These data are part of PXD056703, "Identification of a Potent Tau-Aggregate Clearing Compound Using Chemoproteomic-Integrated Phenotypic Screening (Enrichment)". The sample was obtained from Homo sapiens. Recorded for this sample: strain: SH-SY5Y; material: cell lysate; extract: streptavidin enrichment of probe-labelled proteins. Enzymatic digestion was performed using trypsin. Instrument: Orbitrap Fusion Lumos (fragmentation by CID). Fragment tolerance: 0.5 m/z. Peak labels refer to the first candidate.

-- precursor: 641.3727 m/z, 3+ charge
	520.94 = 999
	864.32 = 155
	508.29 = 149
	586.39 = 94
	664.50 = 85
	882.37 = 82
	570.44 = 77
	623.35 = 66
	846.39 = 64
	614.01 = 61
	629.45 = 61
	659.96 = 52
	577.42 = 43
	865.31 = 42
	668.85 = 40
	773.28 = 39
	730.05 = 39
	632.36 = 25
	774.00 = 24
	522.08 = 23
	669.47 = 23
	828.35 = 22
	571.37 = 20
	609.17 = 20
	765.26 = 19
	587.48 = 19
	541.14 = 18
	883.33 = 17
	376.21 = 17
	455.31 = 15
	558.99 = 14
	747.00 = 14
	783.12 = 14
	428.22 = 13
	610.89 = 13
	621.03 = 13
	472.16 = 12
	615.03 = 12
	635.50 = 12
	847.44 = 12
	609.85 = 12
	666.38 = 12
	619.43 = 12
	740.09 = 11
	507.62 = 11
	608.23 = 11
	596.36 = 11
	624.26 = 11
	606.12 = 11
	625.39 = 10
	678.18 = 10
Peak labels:
m/z 586.39: y3 +PLK[TMT6plex]
m/z 520.94: y5²⁺ +PK[TMT6plex]
m/z 570.44: y6²⁺ +V
m/z 614.01: y7²⁺ +S
m/z 664.50: y8²⁺ +T
m/z 730.05: y9²⁺ +M
m/z 882.37: b9
m/z 668.85: b11²⁺ +PK[TMT6plex]
m/z 864.32: b9-H2O
m/z 659.96: b11-H2O²⁺
m/z 587.48: y3+i
m/z 865.31: b9-H2O+i
m/z 883.33: b9+i
Call: SSTTSMTSVPK[TMT6plex]PLK[TMT6plex] [0.99]
Modifications: a TMT 6/10/11-plex tag on K11 and a TMT 6/10/11-plex tag on K14
Chemical formula: C78[13C]8H150N18[15N]2O26S
Explained intensity: 66%
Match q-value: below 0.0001
From protein: 26S proteasome non-ATPase regulatory subunit 2 (PSMD2, Q13200)
Organism: Homo sapiens
Residues the ladder does not order: S1-S5, P10-K11, P12-K14